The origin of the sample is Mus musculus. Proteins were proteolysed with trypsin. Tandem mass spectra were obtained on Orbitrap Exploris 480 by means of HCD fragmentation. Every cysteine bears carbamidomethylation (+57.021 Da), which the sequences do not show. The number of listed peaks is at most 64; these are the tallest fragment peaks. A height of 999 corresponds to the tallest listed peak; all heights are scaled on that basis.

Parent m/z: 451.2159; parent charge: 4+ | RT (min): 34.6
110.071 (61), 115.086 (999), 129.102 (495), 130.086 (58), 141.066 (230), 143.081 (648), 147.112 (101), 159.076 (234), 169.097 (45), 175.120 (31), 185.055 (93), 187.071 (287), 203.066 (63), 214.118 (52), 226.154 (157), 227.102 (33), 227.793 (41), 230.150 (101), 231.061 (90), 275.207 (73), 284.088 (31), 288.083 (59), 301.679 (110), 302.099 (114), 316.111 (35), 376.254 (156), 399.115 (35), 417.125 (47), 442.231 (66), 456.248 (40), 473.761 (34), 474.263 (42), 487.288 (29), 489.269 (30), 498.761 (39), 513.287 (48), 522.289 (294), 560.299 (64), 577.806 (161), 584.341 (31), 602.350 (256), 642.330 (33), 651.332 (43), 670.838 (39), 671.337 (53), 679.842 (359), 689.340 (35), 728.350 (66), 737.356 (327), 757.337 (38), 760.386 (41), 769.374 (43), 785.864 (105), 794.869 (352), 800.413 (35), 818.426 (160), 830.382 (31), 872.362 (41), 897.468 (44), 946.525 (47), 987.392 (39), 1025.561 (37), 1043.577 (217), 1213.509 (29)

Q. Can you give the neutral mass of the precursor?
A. 1800.834 Da, the result of (m/z minus 1.00728) times 4.

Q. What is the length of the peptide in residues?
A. Length: 17 residues.

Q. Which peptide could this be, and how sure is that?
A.
1. AAADDGEEPKSEPETKK (prob. 99%)

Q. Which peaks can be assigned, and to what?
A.
- a2, 115.086
- y1-H2O, 129.102
- y1-NH3, 130.086
- b2, 143.081
- y1, 147.112
- internal AD-CO, 159.076
- internal AD, 187.071
- internal DD-CO, 203.066
- b3, 214.118
- internal PK, 226.154
- internal EP, 227.102
- internal TK, 230.150
- internal DD, 231.061
- y2, 275.207
- internal DDG, 288.083
- y5^2+, 301.679
- internal ADD, 302.099
- internal GEE, 316.111
- y3, 376.254
- internal DDGE, 417.125
- internal EPKS, 442.231
- y8^2+, 473.761
- y4-H2O, 487.288
- y9-H2O^2+, 513.287
- y9^2+, 522.289
- y10-H2O^2+, 577.806
- y5-H2O, 584.341
- y5, 602.350
- y11-H2O^2+, 642.330
- y11^2+, 651.332
- y12-H2O^2+, 670.838
- y12-H2O^2+ iso1, 671.337
- y12^2+, 679.842
- y13-H2O^2+, 728.350
- y13^2+, 737.356
- y14-H2O^2+, 785.864
- y14^2+, 794.869
- y7-H2O, 800.413
- y7, 818.426
- y15^2+, 830.382
- y8, 946.525
- y9-H2O, 1025.561
- y9, 1043.577

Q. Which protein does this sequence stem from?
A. DNA repair nuclease/redox regulator APEX1 (Apex1, P28352), residues 8 to 24.

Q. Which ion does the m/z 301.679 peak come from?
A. For m/z 301.679, the assignment is y5^2+: the last 5 residues (PETKK), charge 2+.